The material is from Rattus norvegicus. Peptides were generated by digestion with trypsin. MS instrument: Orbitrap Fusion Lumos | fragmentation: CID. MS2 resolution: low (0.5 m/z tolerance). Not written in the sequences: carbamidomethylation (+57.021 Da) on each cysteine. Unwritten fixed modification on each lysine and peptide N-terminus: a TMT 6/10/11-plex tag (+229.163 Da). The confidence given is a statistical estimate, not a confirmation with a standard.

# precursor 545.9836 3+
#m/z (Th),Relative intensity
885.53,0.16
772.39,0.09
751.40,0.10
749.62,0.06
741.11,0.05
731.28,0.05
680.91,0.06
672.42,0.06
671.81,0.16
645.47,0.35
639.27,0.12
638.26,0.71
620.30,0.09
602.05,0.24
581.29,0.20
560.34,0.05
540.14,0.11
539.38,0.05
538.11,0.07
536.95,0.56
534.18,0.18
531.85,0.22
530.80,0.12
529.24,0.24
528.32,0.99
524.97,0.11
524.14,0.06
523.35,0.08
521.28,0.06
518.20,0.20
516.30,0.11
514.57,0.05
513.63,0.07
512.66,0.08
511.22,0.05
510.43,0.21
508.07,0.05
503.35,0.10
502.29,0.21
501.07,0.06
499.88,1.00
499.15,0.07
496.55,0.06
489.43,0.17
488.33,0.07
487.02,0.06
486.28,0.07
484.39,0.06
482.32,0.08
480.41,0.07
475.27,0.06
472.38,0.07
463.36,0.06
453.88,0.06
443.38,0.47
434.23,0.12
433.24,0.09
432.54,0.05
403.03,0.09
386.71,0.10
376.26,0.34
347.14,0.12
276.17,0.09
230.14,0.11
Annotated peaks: y2 +TR 276.17, y3 +A 347.14, y4 +S 434.23, y5 +F 581.29, y6 +G 638.26, y7 +L 751.40, y7^2 376.26, y8^2 +L 433.24, y10^2 +LA 524.97, b5 772.39, b6 +L 885.53, b6^2 443.38, b7^2 +L 499.88, b8^2 +G 528.32, b9^2 +F 602.05, b10^2 +S 645.47, b11^2 +A 680.91, y6-H2O 620.30, parent-H2O^3 540.14, y6 isotope 639.27
What it could be: {"TWALALLGFSATR": "very strong, 99%"}
Modified residues: only the fixed ones | Chemical formula: C74[13C]4H123N18[15N]O19 | Precursor mass error: -3.5 ppm | Explained intensity: 55% | Protein match: RCG20363, isoform CRA_a (Mtarc1, A6JGP5) | Residues: 5-17 | Stretches of unproven order: T1-A3, L4-A5, T12-R13